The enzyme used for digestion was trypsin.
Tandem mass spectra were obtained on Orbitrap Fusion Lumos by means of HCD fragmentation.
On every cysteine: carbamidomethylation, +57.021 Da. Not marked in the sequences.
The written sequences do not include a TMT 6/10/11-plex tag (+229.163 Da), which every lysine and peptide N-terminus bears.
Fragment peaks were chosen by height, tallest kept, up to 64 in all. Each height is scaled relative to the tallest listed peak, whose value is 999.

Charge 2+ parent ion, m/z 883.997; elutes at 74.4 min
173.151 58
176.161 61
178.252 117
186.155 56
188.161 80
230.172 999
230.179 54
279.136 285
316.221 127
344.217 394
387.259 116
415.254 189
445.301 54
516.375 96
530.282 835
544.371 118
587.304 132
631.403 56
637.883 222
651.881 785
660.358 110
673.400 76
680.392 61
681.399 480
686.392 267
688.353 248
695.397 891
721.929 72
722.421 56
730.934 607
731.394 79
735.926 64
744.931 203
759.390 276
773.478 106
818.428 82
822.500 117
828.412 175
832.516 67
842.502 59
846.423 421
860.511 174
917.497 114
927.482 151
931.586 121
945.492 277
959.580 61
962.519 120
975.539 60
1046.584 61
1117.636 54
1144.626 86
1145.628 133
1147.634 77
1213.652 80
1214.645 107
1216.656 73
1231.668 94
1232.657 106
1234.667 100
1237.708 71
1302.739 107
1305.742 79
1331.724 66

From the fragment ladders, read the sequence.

The precursor has m/z 883.997 and charge 2+, which gives a neutral mass of 1765.979 Da.

From the C-terminus, the y series, with water plus one proton (19.018) as its origin:
y2 279.136: +260.118 = a gap that could be L/I + M(+15.99), or P + Y
y(n) 822.500: +543.364 = a gap of unknown composition
y(n) 1237.708: +415.208 = a gap of unknown composition
How far from the last y ion to MH+? 529.28 = a gap that could be H + Y, or N + W, after taking off the terminal +229.16

Reading the b ions from the N-terminus, with a proton (1.007) as the start:
b1 344.217: +343.210 = N with the terminal +229.16
b2 415.254: +71.037 = A
b3 530.282: +115.028 = D
b4 587.304: +57.022 = G
b5 688.353: +101.049 = T
b6 759.390: +71.037 = A
b7 846.423: +87.033 = S
b8 945.492: +99.069 = V

These steps get as far as NADGTASV[gap 543.364][gap 260.118], leaving the gaps open.

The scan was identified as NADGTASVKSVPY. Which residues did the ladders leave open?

K[TMT6plex]SV accounts for the 543.364 gap (calc. 543.358).
PY accounts for the 260.118 gap (calc. 260.116).
The peptide's calculated mass is 1765.962 Da.

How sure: 0.99
Marked peaks: 279.136 = y(2) +PY, 822.500 = y(5) +KSV, 1237.708 = y(10), 344.217 = b(1) +N, 415.254 = b(2) +A, 530.282 = b(3) +D, 587.304 = b(4) +G, 688.353 = b(5) +T, 759.390 = b(6) +A, 846.423 = b(7) +S, 945.492 = b(8) +V, 651.881 = b(9) 2+ +K, 695.397 = b(10) 2+ +S, 744.931 = b(11) 2+ +V, 828.412 = b(7)-H2O, 927.482 = b(8)-H2O, 686.392 = b(10)-H2O 2+, 735.926 = b(11)-H2O 2+, 316.221 = a(1), 387.259 = a(2), 660.358 = a(5), 731.394 = a(6), 818.428 = a(7), 917.497 = a(8), 445.301 = int(KS), 544.371 = int(SVK), 631.403 = int(SVKS), 230.172 = tag ion